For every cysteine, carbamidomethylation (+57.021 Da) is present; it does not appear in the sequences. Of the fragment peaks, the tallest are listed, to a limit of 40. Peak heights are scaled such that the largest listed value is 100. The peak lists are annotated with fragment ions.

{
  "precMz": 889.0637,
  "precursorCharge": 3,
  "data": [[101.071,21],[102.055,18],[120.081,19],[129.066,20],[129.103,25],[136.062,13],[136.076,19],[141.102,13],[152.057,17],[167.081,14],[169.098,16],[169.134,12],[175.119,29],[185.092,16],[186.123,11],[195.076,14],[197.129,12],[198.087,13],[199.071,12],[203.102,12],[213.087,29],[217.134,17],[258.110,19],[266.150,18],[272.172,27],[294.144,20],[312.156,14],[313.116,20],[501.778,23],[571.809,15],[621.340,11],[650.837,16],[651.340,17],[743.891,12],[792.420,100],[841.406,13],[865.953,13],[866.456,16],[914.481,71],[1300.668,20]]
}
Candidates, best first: unknown
Precursor neutral mass: 2664.169 Da

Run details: Taxon: Neurospora crassa. Experimental condition: strain: FGSC 2489; genotype: wild type; medium: Vogel's salts, pre-grown on 2% sucrose; treatment: glucomannodextrins; dose: 2 mM; time: 2 minute; extract: IMAC phosphopeptide enrichment. The instrument was Q Exactive.